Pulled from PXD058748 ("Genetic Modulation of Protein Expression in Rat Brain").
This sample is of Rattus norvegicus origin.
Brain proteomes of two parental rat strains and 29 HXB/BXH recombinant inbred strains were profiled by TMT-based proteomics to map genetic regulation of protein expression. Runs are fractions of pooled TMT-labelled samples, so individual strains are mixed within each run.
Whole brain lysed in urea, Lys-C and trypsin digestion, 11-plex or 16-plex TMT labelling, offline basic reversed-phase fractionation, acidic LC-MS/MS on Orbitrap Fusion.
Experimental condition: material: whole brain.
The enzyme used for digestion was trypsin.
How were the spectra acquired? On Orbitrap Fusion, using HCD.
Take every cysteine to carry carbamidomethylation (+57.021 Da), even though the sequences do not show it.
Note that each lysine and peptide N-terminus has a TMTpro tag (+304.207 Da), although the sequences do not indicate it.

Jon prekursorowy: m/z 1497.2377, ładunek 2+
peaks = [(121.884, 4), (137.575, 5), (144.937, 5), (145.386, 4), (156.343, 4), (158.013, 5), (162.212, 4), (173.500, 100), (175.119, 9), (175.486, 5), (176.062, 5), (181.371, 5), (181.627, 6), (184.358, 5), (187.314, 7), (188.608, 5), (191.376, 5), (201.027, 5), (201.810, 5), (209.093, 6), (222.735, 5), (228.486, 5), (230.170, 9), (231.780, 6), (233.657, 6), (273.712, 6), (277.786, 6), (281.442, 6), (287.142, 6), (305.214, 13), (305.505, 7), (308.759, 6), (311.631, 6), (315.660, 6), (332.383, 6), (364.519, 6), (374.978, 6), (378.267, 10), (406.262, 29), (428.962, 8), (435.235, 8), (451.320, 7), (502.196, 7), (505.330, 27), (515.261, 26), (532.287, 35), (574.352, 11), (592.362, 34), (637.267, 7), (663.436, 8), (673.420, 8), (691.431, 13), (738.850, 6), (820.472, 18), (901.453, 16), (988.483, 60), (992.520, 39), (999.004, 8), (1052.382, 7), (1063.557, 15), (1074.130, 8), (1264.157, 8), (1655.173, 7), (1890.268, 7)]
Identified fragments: 175.119 y1; 305.214 whole tag; 378.267 a1; 406.262 b1; 435.235 y3; 505.330 b2; 515.261 y4-NH3; 532.287 y4; 574.352 b3-H2O; 592.362 b3; 663.436 a4; 673.420 b4-H2O; 691.431 b4; 820.472 b5; 901.453 y8; 988.483 y9; 992.520 b7; 1063.557 b8
Rank 1: TVSVEGDAPGSDLSTAVDSPGSQPPYR, probability 90%
Formula: C121[13C]7H202N32[15N]2O48; Calculated monoisotopic mass: 2992.4586 Da; Cleavages seen: 12 of 26; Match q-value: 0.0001; Protein: IQ motif and Sec7 domain ArfGEF 2 (Iqsec2, A0A8I6GKX8); Protein positions: 244-270; Order not fixed by the main ion series: G6-D7, P9-D18, P20-Q23, P25-Y26